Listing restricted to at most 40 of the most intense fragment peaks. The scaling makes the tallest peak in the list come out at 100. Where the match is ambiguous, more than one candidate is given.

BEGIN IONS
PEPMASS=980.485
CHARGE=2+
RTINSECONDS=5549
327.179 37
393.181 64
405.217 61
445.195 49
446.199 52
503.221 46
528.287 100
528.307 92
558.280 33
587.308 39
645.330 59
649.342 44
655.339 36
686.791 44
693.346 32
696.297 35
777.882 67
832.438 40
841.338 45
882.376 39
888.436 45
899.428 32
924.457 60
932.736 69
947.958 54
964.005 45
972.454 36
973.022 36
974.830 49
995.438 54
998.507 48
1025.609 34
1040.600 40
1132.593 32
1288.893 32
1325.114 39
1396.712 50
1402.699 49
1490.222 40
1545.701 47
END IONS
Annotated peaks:
405.22,y3
1402.70,y12
445.20,b4
558.28,b5
655.34,b6
587.31,y5-H2O
693.35,y12-NH3++
Matches:
1. DSLELPMTPEELLSETR, probability 45%
2. DSLELPMTPEELISETR, probability 45%
Mass alone cannot separate the I and L versions.
Neutral mass: 1958.955 Da

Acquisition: Protease for the digest: trypsin. The peptides were measured on timsTOF Pro.